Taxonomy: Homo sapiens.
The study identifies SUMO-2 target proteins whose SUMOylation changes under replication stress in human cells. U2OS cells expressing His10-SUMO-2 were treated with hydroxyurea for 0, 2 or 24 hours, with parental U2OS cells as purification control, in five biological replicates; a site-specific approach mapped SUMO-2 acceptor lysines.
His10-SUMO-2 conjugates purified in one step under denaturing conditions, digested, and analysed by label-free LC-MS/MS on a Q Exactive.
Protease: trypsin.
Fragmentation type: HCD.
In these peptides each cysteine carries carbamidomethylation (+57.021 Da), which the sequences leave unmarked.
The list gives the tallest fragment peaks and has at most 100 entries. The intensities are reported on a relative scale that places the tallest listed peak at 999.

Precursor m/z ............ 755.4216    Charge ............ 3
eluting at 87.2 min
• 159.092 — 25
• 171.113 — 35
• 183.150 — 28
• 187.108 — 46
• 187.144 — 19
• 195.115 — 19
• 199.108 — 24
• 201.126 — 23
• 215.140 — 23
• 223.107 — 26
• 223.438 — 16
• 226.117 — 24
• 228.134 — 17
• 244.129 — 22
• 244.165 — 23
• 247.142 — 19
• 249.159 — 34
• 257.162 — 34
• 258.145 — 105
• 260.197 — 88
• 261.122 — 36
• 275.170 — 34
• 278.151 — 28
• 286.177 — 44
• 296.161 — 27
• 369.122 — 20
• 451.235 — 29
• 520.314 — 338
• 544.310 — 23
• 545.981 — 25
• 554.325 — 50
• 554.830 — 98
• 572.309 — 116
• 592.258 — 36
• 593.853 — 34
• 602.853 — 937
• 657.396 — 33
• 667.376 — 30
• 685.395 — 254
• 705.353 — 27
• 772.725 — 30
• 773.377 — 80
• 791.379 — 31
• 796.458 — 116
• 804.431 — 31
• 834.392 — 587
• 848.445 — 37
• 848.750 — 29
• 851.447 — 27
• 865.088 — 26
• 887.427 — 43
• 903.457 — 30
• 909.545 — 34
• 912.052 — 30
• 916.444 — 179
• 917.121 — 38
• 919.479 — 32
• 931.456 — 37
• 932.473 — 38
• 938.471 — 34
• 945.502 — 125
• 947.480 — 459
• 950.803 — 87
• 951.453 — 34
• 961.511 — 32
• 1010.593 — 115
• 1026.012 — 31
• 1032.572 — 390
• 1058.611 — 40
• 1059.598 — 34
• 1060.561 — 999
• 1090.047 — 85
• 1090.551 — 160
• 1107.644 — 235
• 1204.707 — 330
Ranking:
1) FVRQMGDLLPPTIYIPYLK - 99%
Mods: none; Molecular formula: C109H170N24O26S; Theoretical neutral mass: 2263.2439 Da; Matched intensity: 71%; Backbone bonds with an ion: 10 of 18; Taxon: Homo sapiens; Measured neutral mass: 2263.243 Da; Order taken from the database: F1-V2, R3-D7, Y14-I15, P16-Y17, L18-K19
Peak identities: 260.197 = y2; 520.314 = y4; 796.458 = y6; 909.545 = y7; 1010.593 = y8; 1107.644 = y9; 554.325 = y9 2+; 1204.707 = y10; 602.853 = y10 2+; 247.142 = b2; 834.392 = b7; 947.480 = b8; 1060.561 = b9; 593.853 = y10-H2O 2+; 919.479 = a8; 1032.572 = a9; 171.113 = int(PT-CO); 187.144 = int(TI-CO); 195.115 = int(PP); 199.108 = int(PT); 215.140 = int(TI); 261.122 = int(PY); 278.151 = int(PPT-H2O); 296.161 = int(PPT); 572.309 = int(PPTIY); 685.395 = int(PPTIYI)